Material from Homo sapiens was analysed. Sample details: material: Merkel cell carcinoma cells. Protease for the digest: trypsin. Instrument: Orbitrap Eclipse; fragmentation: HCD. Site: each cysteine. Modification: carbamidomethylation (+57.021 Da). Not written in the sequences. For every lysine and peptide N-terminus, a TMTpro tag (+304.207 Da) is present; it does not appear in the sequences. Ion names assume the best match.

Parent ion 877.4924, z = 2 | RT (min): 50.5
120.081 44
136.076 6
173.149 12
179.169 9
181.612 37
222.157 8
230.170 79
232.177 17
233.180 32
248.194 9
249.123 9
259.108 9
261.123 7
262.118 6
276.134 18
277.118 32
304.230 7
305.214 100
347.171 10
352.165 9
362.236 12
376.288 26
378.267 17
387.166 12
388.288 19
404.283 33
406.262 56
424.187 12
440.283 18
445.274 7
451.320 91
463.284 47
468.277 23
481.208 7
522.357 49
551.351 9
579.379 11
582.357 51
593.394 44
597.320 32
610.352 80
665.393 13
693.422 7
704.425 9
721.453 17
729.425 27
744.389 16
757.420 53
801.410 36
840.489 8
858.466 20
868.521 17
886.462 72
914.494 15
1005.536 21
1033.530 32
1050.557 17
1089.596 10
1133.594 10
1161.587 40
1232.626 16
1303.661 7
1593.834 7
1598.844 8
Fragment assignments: y1 at 451.320, y2 at 522.357, y3 at 593.394, y4 at 721.453, y5 at 868.521, b1 at 406.262, b2 at 463.284, b3 at 610.352, b4 at 757.420, b5 at 886.462, b6 at 1033.530, b7 at 1161.587, b8 at 1232.626, b9 at 1303.661, y4-NH3 at 704.425, b2-H2O at 445.274, a1 at 378.267, a3 at 582.357, a4 at 729.425, a5 at 858.466, a6 at 1005.536, a7 at 1133.594, internal FE-CO at 249.123, internal FE-H2O at 259.108, internal FQ at 276.134, internal FE at 277.118, internal FQA at 347.171, internal GFF at 352.165, internal FFE at 424.187, internal GFFE at 481.208, imm. F at 120.081, cleaved tag at 305.214
Rank 1: TGFFEFQAAK, 99%
Mods: only the fixed ones; Chemical formula: C71[13C]14H126N14[15N]4O21; Calculated monoisotopic mass: 1752.9696 Da; Precursor error: +0.4 ppm; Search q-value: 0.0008; Source protein: Leucine--tRNA ligase, cytoplasmic (LARS1, Q9P2J5); Species: Homo sapiens; Order taken from the database: none